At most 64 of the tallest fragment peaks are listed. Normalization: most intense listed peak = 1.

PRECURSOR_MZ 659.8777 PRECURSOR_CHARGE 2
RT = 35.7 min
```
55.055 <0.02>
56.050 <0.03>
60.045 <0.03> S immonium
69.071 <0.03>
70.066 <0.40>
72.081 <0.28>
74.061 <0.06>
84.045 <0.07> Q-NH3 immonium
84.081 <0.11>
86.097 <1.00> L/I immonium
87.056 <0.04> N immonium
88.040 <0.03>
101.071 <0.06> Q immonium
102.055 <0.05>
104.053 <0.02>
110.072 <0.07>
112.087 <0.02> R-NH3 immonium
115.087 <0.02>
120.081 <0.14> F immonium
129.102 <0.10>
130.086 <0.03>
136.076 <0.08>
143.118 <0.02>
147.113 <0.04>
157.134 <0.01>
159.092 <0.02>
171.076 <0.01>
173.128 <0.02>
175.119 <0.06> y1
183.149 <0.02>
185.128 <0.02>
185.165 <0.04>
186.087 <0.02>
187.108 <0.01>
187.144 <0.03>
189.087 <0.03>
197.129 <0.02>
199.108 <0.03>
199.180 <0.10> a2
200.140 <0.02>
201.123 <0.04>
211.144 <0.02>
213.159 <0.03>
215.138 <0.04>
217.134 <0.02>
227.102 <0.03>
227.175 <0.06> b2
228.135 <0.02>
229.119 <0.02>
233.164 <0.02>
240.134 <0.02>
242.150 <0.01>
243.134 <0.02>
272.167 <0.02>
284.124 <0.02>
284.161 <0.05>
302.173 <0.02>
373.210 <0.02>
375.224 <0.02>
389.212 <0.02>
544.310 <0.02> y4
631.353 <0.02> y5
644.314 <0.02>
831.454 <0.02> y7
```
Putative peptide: IIFNSISQLQR [moderate]

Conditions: The protease here was trypsin. Spectra were acquired by HCD fragmentation; the instrument was Q Exactive HF.